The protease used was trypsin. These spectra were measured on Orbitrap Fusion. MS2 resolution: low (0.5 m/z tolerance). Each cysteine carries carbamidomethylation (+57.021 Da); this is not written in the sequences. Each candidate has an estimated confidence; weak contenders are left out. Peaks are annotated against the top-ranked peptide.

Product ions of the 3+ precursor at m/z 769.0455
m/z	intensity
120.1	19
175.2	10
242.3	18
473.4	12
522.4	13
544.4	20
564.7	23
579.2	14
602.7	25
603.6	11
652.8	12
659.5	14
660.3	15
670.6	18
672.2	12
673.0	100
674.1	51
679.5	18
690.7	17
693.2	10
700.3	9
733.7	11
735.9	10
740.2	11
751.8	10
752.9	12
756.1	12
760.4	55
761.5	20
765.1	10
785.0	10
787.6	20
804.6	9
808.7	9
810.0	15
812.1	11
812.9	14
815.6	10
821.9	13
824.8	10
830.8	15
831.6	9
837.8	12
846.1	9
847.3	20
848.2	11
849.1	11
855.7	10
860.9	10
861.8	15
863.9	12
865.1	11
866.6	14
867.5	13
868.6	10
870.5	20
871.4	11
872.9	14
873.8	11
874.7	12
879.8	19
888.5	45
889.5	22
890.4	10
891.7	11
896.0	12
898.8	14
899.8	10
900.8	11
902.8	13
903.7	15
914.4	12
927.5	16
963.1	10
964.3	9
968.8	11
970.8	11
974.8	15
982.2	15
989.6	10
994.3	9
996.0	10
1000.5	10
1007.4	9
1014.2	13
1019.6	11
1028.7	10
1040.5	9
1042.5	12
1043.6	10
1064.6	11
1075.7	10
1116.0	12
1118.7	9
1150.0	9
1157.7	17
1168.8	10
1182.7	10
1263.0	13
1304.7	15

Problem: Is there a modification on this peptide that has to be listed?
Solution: None.

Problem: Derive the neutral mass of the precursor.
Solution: 2304.115 Da = 3 × (m/z − 1.00728).

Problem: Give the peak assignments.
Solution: 120.1 [immonium F] | 175.2 [y1] | 473.4 [y4] | 522.4 [b9^2+] | 544.4 [y5] | 652.8 [b11^2+] | 659.5 [y6] | 760.4 [y7] | 761.5 [y7 M+1] | 870.5 [y8-H2O] | 871.4 [y8-H2O M+1] | 888.5 [y8] | 889.5 [y8 M+1] | 914.4 [b8] | 1157.7 [b10] | 1304.7 [b11]

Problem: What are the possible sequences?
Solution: SGLNIEHYENFIQTDAAINR, probability 99%

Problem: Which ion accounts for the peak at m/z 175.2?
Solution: The signal at m/z 175.2 corresponds to y1, namely the last residue (R), charge 1+.

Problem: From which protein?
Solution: Probable serine protease do-like (degP, P57322), residues 216 to 235.